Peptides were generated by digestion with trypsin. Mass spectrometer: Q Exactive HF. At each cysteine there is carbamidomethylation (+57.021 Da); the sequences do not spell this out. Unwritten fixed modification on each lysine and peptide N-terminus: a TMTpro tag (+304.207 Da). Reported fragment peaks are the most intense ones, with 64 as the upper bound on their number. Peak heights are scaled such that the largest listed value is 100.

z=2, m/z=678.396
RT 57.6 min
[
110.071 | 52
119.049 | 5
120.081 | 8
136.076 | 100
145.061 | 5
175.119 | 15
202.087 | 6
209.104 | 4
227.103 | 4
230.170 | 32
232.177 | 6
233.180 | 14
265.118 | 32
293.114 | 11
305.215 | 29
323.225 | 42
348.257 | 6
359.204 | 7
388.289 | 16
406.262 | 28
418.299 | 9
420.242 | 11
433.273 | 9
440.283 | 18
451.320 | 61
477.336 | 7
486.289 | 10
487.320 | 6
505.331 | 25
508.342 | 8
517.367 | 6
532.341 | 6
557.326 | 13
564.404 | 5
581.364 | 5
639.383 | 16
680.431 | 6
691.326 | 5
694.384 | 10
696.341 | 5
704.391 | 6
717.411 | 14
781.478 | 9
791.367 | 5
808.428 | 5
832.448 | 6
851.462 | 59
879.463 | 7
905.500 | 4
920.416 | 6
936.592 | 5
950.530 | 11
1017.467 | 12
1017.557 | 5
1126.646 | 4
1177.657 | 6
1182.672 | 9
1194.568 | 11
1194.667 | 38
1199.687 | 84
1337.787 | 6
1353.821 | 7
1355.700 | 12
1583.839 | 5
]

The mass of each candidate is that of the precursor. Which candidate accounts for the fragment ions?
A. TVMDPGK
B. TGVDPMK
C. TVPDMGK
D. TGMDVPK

The answer is C, TVPDMGK.

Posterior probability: 95%
Ions assigned: 305.22 tag ion, 406.26 b1, 451.32 y1, 477.34 a2, 487.32 b2-H2O, 505.33 b2, 508.34 y2, 639.38 y3, 717.41 b4, 851.46 y5, 950.53 y6